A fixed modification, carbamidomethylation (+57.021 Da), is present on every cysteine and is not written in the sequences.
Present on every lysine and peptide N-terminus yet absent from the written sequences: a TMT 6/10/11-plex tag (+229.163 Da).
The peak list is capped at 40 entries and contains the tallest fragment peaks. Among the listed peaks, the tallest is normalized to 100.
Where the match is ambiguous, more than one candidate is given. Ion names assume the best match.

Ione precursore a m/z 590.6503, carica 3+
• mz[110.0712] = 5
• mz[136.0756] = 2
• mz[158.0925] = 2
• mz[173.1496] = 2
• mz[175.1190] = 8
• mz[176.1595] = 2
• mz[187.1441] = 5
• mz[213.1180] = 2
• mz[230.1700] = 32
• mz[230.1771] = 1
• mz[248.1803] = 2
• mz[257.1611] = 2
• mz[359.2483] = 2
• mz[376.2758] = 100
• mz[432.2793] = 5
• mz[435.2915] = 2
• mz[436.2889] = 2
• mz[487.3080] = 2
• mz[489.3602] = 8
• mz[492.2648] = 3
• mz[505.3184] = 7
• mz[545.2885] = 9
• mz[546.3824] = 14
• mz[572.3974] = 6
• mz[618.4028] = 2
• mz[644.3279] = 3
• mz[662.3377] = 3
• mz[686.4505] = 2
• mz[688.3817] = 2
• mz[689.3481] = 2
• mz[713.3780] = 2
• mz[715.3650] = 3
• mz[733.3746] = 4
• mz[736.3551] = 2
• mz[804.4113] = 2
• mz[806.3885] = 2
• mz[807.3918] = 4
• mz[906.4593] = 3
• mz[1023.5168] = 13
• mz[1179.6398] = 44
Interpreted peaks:
376.2758 → y1
505.3184 → y2
618.4028 → y3
662.3377 → b4
733.3746 → b5
804.4113 → b6
359.2483 → y1-NH3
487.3080 → y2-H2O
644.3279 → b4-H2O
715.3650 → b5-H2O
230.1700 → intact tag
Best match: EMATAASSSSLEK
Confidence: 99%
Mods: only the fixed ones | Formula: C68[13C]8H130N16[15N]2O27S | Precursor neutral mass: 1768.929 Da | Cleavage: one end was not made by the enzyme | Residues whose order the peaks leave open: E1-T4

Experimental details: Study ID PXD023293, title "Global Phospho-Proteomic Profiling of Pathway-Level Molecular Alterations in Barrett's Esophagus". The material is from Homo sapiens. Sample details: material: esophageal biopsy; multiplexed: Barrett's esophagus, paired adjacent normal and non-Barrett's control biopsies. Digestion protease: trypsin. Measured on Q Exactive HF-X. Fragments with a clear isotope pattern were recalculated as singly charged ions.